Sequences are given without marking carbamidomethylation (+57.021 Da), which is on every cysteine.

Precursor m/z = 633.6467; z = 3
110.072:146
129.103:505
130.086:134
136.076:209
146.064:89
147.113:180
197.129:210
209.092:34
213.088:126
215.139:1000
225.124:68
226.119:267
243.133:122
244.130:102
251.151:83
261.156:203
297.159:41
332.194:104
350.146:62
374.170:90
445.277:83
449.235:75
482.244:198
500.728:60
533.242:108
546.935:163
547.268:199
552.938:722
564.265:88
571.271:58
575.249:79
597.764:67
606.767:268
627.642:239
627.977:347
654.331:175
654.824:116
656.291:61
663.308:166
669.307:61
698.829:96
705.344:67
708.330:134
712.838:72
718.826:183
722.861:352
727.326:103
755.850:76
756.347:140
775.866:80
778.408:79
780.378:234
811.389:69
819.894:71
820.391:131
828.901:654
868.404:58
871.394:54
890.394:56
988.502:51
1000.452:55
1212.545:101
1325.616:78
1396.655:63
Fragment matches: 147.113: y1 +K | 261.156: y2 +N | 332.194: y3 +A | 445.277: y4 +I | 988.502: y8 | 654.331: y10^2 +YR | 722.861: y11^2 +H | 780.378: y12^2 +D | 828.901: y13^2 +P | 552.938: y13^3 | 243.133: b2 +EL | 1325.616: b10 | 663.308: b10^2 | 819.894: b13^2 +EIA | 129.103: y1-H2O | 130.086: y1-NH3 | 244.130: y2-NH3 | 820.391: y13-NH3^2 | 225.124: b2-H2O | 718.826: b11-H2O^2 | 775.866: b12-NH3^2 | 811.389: b13-NH3^2 | 868.404: b14-NH3^2 | 215.139: a2 | 627.642: p-H2O^3 | 627.977: p-NH3^3 | 213.088: int(PD) | 350.146: int(PDH) | 669.307: int(PDHYR) | 110.072: imm H | 136.076: imm Y
What it could be:
1) ELPDHYRPWMEIANK: 0.99
PTMs: none
Chemical formula: C86H127N23O24S
Calculated mass: 1897.9145 Da
Precursor error: +2.0 ppm
Intensity explained: 66%
Bonds covered: 10 of 14
Source protein: Indoleamine 2,3-dioxygenase 2 (IDO2, Q6ZQW0)
Protein positions: 35-49
Protein's organism: Homo sapiens
Observed mass: 1897.918 Da

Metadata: The biological source of the sample is Homo sapiens. Protease: trypsin. MS/MS fragmentation: HCD.